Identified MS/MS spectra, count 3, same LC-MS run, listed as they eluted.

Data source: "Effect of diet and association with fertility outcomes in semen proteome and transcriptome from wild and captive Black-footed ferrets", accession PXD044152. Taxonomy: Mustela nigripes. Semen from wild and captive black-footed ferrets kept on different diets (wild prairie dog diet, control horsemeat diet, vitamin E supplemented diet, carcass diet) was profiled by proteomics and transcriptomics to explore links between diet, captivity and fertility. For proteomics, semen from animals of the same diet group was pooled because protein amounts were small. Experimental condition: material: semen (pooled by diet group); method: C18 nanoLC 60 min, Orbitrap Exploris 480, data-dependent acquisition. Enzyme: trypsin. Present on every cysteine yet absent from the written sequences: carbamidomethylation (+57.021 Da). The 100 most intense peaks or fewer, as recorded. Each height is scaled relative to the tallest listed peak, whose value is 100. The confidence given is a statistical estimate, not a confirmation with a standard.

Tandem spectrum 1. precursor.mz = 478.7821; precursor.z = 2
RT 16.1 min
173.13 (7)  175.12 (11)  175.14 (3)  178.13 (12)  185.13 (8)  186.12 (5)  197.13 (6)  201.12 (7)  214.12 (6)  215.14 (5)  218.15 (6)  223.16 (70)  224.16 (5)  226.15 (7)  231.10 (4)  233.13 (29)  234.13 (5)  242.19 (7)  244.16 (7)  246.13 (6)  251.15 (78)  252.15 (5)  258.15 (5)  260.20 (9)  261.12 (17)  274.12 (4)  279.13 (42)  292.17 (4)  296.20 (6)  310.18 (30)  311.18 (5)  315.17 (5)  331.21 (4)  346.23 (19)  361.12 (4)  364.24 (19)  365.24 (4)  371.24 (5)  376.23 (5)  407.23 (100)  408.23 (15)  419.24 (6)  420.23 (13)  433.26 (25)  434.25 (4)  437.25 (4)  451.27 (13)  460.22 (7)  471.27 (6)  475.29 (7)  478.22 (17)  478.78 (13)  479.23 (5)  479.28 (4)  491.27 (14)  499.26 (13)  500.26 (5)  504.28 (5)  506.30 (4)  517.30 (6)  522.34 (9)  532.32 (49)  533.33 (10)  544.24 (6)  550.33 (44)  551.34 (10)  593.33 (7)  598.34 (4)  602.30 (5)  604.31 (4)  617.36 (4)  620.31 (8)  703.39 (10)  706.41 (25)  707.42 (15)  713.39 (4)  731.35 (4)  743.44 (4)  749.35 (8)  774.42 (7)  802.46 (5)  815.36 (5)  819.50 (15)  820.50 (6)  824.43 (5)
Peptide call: HLISVPYK - 99%
Share of listed intensity explained: 62%
Ions assigned:
int. IS-28: 173.13
int. VP: 197.13
int. IS: 201.12
a2: 223.16
a2 M+1: 224.16
int. PY-28: 233.13
b2: 251.15
int. PY: 261.12
y2: 310.18
y2 M+1: 311.18
b3-18: 346.23
b3: 364.24
b3 M+1: 365.24
y3: 407.23
y3 M+1: 408.23
b4-18: 433.26
b4: 451.27
precursor^2: 478.78
precursor^2 M+1: 479.28
y4: 506.30
a5: 522.34
b5-18: 532.32
b5-18 M+1: 533.33
b5: 550.33
y5: 593.33
y6: 706.41
y6 M+1: 707.42
y7: 819.50
y7 M+1: 820.50

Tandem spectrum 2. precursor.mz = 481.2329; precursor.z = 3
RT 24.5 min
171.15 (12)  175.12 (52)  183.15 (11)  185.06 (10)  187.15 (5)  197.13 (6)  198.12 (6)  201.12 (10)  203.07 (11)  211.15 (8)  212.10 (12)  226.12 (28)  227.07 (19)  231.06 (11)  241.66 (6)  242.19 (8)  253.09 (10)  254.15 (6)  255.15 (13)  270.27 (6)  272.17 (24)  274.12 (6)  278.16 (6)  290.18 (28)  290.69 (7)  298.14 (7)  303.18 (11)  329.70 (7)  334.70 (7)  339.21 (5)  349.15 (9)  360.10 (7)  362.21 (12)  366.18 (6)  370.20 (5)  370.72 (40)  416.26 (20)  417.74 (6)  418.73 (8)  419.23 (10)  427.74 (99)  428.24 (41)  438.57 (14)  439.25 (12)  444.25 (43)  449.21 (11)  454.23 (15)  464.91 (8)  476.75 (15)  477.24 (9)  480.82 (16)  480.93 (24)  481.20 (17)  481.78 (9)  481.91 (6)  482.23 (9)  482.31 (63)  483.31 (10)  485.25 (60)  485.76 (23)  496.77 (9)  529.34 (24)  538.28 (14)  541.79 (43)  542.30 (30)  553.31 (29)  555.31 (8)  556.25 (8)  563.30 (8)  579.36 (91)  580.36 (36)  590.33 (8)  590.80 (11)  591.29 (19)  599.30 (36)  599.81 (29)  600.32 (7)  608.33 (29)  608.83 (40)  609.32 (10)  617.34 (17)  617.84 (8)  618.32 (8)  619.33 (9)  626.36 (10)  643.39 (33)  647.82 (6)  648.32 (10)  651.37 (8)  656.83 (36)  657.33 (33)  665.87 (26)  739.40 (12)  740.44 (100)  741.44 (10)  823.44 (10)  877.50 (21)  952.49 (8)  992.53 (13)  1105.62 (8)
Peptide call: [Acetyl]-SDDIDWLHSRR - 99%
Share of listed intensity explained: 33%; Source protein: A-kinase anchor protein 4 (AKAP4, A0A8U0MUB6)
Ions assigned:
y1: 175.12
b2-18: 227.07
y4^2: 278.16
y5^2: 334.70
b3: 360.10
y6-18^2: 418.73
y6-17^2: 419.23
y6^2: 427.74
y6^2 M+1: 428.24
y7-17^2: 476.75
y7^2: 485.25
y7^2 M+1: 485.76
y4-17: 538.28
y8^2: 541.79
y8^2 M+1: 542.30
y4: 555.31
b9^2: 556.25
y9-17^2: 590.80
y9^2: 599.30
y9^2 M+1: 599.81
y10-18^2: 647.82
y5-17: 651.37
y10^2: 656.83
y10^2 M+1: 657.33
y7-17: 952.49

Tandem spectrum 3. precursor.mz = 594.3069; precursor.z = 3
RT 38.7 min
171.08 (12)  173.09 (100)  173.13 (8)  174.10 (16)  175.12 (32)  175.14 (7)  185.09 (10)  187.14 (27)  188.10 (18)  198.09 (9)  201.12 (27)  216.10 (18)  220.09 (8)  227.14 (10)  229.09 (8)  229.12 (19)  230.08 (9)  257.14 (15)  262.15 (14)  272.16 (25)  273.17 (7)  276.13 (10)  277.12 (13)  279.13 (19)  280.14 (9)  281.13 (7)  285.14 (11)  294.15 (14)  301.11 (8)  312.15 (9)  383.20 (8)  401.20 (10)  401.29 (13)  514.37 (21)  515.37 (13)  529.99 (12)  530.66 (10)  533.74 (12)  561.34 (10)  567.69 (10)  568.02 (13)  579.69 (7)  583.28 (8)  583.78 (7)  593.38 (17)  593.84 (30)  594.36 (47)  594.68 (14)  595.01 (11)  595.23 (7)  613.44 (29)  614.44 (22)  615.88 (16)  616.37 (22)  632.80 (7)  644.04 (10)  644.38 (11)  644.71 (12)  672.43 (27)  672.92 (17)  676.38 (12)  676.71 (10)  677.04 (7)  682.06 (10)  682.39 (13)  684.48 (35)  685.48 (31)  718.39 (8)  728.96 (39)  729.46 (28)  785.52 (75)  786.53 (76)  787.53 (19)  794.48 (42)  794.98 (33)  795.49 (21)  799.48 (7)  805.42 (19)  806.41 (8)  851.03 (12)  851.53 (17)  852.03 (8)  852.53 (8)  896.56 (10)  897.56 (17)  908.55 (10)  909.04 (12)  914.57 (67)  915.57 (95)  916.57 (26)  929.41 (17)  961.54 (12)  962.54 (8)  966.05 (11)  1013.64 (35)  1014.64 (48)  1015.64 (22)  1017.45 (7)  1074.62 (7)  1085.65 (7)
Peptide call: HFGPDFLDHVVLAADK - 90%
Share of listed intensity explained: 5%; Source protein: 5'(3')-deoxyribonucleotidase, mitochondrial isoform X1 (NT5M, A0A8U0NCH4)
Ions assigned:
a2: 257.14
b2: 285.14
b9^2: 533.74
b10^2: 583.28
b10^2 M+1: 583.78
y6: 616.37
b11^2: 632.80
b8: 929.41
Probable second peptide in the scan: TAVETAVLLLR (2+), giving b2 173.09, y1 175.12, b3 272.16, b4 401.20, y3 401.29, y4 514.37, y6 684.48, y7 785.52, y8 914.57, y9 1013.64